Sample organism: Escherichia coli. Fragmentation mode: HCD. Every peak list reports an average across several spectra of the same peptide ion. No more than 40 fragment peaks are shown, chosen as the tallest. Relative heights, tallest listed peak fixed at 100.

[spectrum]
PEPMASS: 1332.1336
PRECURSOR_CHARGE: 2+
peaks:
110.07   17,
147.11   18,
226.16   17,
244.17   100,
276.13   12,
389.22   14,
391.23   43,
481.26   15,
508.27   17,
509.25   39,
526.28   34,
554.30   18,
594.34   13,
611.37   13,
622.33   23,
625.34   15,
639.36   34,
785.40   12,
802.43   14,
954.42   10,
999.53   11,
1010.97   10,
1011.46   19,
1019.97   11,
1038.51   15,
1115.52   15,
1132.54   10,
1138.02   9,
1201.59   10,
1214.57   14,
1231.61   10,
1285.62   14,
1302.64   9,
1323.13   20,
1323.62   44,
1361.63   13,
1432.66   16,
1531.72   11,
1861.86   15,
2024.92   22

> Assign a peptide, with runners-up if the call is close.
QFLHIYSQDVAC[+57.0215]YGENLAYFPK
Reliability: almost certain
Other candidates: nothing close

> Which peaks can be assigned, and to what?
110.07 immonium H
147.11 y1
226.16 y2-18
244.17 y2
276.13 b2
389.22 b3
391.23 y3
508.27 b4-18
509.25 b4-17
526.28 b4
554.30 y4
611.37 a5
622.33 b5-17
625.34 y5
639.36 b5
785.40 b6-17
802.43 b6
954.42 b16-18^2
1010.97 b17-18^2
1011.46 b17-17^2
1019.97 b17^2
1038.51 y9
1115.52 b9-17
1132.54 b9
1138.02 y19^2
1201.59 y10
1214.57 b10-17
1231.61 b10
1285.62 b11-17
1302.64 b11
1323.13 p-18^2
1323.62 p-17^2
1361.63 y11
1432.66 y12
1531.72 y13
1861.86 y16
2024.92 y17

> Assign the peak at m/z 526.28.
mz=526.28; ion=b4; description=the first 4 residues (QFLH), charge 1+